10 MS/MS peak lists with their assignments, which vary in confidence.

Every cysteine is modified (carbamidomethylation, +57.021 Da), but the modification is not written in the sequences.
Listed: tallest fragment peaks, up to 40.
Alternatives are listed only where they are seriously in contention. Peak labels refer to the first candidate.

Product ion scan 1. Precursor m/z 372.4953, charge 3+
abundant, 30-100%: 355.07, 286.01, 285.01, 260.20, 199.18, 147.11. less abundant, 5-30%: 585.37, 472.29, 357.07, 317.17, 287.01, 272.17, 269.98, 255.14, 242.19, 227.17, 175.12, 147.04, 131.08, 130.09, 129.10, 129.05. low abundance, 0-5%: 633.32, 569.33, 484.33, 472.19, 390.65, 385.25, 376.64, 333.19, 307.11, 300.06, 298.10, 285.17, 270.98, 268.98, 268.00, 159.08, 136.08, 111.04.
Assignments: no assignments
Hits: unknown
Measured neutral mass: 1114.464 Da

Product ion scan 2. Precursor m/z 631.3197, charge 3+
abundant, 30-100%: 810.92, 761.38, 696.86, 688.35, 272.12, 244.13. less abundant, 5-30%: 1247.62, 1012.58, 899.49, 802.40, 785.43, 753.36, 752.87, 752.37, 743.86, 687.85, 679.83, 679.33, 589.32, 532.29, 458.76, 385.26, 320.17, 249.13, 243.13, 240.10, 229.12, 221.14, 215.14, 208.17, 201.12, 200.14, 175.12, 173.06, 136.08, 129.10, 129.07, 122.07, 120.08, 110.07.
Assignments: 175.12 = y1, 385.26 = y3, 458.76 = y7 2+, 532.29 = y8 2+, 589.32 = y9 2+, 696.86 = y11 2+, 761.38 = y12 2+, 810.92 = y13 2+, 173.06 = b2, 272.12 = b3, 785.43 = y6-NH3, 899.49 = y7-NH3, 1247.62 = y10-NH3, 687.85 = y11-H2O 2+, 688.35 = y11-NH3 2+, 752.37 = y12-H2O 2+, 752.87 = y12-NH3 2+, 802.40 = y13-NH3 2+, 244.13 = a3, 201.12 = int(VE-CO), 229.12 = int(VE), 120.08 = imm(F)
Hits: {"DGVVEQSNFNNFRPLR": "99%"}
Molecular formula: C82H126N26O26
Calculated monoisotopic mass: 1890.9337 Da
Measured neutral mass: 1890.937 Da

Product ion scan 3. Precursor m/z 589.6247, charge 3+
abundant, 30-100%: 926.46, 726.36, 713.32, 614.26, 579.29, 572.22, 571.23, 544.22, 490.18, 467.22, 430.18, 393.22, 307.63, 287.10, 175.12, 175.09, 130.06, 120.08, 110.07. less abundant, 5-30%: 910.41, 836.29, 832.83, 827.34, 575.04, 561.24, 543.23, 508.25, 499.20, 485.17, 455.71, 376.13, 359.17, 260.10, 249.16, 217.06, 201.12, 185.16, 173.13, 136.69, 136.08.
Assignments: no assignments
Hits: unidentified
Measured neutral mass: 1765.852 Da

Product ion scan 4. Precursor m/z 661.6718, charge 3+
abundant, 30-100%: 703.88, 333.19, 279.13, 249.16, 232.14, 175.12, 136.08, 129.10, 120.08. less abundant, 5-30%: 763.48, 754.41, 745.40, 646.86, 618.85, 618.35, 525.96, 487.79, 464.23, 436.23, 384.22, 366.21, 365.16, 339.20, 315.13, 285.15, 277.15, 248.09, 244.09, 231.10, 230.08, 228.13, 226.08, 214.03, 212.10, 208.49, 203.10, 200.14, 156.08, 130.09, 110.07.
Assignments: no assignments
Hits: unassigned
Measured neutral mass: 1981.994 Da

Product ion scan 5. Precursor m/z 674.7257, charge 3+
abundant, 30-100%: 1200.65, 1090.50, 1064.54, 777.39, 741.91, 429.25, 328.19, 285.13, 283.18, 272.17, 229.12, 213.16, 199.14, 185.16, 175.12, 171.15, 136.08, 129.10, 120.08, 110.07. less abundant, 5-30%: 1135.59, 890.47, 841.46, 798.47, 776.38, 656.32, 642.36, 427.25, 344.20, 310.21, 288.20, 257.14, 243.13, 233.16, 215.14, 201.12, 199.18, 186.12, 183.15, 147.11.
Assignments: 147.11 = y1, 429.25 = y4, 841.46 = y8, 1200.65 = y11, 741.91 = y14 2+, 798.47 = y15 2+, 199.14 = b2, 328.19 = b3, 427.25 = b4, 129.10 = y1-H2O, 201.12 = y2-NH3, 171.15 = a2, 283.18 = int(PGK), 310.21 = int(VIP), 642.36 = int(PGKPYV), 136.08 = imm(Y)
Hits: {"VVEVIPGKPYVGLELPNAK": "90%"}
Molecular formula: C95H156N22O26
Calculated monoisotopic mass: 2021.1561 Da
Measured neutral mass: 2021.155 Da

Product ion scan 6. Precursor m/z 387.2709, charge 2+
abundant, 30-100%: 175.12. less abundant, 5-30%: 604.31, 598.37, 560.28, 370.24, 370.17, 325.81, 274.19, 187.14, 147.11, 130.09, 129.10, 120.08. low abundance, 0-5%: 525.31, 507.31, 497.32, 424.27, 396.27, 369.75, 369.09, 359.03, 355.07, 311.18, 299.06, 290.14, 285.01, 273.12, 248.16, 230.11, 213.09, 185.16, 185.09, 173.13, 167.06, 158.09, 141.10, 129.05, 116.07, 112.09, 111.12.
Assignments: no assignments
Hits: not identified
Measured neutral mass: 772.527 Da

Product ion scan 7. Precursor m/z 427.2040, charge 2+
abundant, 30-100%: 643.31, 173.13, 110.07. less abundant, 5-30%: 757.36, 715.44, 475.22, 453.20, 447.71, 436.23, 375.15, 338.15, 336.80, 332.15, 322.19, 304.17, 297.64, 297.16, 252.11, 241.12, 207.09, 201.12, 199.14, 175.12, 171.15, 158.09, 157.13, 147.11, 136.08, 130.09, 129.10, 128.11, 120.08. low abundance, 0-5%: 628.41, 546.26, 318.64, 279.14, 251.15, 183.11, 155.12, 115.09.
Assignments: 175.12 = y1, 158.09 = y1-NH3
Hits: {"KM(ox)TGGGMR": "35%", "KMTGGGM(ox)R": "15%"}
Measured neutral mass: 852.393 Da

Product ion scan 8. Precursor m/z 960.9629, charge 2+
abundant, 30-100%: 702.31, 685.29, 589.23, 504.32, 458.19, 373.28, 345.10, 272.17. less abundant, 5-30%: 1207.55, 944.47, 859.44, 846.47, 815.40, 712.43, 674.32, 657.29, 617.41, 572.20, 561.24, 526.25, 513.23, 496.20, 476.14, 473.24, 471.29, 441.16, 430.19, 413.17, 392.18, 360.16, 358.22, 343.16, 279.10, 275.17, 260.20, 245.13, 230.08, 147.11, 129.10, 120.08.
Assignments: 147.11 = y1, 496.20 = y4, 1207.55 = y11, 129.10 = y1-H2O
Hits: {"ALTAEDIGQVLDQAM(ox)SDK": "40%"}
Measured neutral mass: 1919.911 Da

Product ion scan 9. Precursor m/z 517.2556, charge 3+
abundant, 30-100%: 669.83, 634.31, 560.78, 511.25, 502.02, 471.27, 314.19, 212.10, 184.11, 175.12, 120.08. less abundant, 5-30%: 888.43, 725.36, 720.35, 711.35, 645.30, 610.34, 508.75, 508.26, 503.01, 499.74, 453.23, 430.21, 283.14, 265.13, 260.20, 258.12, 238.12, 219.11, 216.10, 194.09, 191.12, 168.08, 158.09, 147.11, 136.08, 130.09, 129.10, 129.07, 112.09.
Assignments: no assignments
Hits: none found
Measured neutral mass: 1548.745 Da

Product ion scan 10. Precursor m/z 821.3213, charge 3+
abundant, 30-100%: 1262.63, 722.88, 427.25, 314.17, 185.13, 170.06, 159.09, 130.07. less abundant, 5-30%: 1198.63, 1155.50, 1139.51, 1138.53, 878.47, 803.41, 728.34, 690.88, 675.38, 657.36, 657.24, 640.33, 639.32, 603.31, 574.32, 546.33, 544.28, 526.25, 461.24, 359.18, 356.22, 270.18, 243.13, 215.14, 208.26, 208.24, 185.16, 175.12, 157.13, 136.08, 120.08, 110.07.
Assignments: no assignments
Hits: unidentified
Measured neutral mass: 2460.942 Da

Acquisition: The digesting enzyme was trypsin. Fragmentation by HCD; spectra measured on Q Exactive.